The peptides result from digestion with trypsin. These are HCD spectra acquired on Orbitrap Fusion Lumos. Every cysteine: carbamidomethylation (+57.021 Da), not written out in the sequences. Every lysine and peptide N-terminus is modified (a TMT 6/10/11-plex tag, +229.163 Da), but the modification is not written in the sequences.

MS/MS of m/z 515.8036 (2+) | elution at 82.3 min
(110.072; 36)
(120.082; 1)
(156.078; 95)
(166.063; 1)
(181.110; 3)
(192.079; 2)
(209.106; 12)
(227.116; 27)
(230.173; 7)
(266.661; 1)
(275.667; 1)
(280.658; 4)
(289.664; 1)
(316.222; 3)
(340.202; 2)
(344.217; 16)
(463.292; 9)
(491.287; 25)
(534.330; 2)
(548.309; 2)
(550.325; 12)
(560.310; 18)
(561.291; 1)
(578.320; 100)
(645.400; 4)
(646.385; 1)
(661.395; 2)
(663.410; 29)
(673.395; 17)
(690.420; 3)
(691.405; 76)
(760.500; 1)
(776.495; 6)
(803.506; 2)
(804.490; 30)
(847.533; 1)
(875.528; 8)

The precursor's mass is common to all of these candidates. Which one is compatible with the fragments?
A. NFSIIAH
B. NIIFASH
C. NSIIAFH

Option: A; peptide: NFSIIAH. Per candidate, the matched b and y ions number 9 for A, 3 for B and 3 for C.

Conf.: very strong, 99%
Fragment annotation: 110.07: imm. H; 120.08: imm. F; 156.08: y1; 209.11: y2-H2O; 227.12: y2; 230.17: tag ion; 316.22: a1; 340.20: y3; 344.22: b1; 463.29: a2; 491.29: b2; 550.33: a3; 560.31: b3-H2O; 561.29: b3-NH3; 578.32: b3; 663.41: a4; 673.40: b4-H2O; 691.41: b4; 776.50: a5; 804.49: b5; 847.53: a6; 875.53: b6